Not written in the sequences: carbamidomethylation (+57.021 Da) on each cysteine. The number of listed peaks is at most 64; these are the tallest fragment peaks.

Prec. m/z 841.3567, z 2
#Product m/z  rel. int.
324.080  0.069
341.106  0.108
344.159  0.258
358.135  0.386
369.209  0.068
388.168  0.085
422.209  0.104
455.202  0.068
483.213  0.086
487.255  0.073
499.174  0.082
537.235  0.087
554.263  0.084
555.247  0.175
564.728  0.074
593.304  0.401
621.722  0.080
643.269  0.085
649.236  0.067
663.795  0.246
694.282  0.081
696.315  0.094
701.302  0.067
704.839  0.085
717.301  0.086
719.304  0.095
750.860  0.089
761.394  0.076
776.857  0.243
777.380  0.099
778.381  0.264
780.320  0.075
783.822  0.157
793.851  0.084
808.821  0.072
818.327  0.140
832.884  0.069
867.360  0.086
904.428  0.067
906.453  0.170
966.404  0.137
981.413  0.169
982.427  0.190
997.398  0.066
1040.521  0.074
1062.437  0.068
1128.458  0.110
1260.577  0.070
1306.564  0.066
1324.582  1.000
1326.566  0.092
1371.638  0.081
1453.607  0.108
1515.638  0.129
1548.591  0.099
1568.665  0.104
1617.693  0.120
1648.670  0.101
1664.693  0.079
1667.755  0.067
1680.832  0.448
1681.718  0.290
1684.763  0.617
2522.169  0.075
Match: NNEPVM[Oxidation]YTYDEYK
Confidence in the match: 0.99
Mods: oxidation on M6 | Molecular formula: C74H104N16O27S | Monoisotopic mass: 1680.6978 Da | Precursor error: +0.6 ppm | Intensity explained: 29% | Backbone bonds with an ion: 6 of 12 | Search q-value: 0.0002 | Measured neutral mass: 1680.699 Da
Peaks accounted for: y10 1324.582, b3 358.135, int(PVM[Oxidation]) 344.159, y7 981.413, b9 1128.458, y11 1453.607, b3-NH3 341.106, b5-NH3 537.235, y5 717.301, b5 554.263, y8^2 564.728, y10-CH4SO 1260.577, b6 701.302, y10-H2O 1306.564

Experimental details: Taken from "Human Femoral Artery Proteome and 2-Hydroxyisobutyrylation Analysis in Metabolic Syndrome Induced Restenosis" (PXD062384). Taxon: Homo sapiens. Digestion enzyme: trypsin. Acquired on timsTOF Pro. Processing: isotope clusters collapsed and converted to charge 1; other peaks left as measured.